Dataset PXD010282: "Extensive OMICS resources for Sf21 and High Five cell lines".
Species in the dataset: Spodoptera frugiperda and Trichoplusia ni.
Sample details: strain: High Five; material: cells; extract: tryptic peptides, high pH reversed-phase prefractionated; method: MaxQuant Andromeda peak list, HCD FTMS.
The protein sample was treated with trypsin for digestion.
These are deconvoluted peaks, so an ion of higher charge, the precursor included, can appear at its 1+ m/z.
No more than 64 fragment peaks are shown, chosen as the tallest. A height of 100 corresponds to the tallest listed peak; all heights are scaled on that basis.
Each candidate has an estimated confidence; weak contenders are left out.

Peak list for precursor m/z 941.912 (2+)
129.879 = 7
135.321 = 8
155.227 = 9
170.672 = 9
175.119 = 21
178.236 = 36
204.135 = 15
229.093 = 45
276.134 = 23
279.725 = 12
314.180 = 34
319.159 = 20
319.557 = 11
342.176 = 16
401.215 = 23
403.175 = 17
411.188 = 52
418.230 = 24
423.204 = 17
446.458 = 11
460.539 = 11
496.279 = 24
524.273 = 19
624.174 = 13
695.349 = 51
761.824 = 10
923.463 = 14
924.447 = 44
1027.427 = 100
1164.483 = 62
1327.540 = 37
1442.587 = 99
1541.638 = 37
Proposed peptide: GGNIVDYHGC[+57.0215]DFFPER (0.99)
Modified residues: carbamidomethylation on C10
Formula: C83H115N23O26S
Calculated mass: 1881.8104 Da
Intensity explained: 56%
Observed mass: 1881.809 Da
Order taken from the database: G1-N3, G9-D11, P14-E15
Marked peaks:
y1	175.119
b3	229.093
a4	314.180
b4	342.176
y3	401.215
y5	695.349
y8	1027.427
y9	1164.483
y10	1327.540
y11	1442.587
y12	1541.638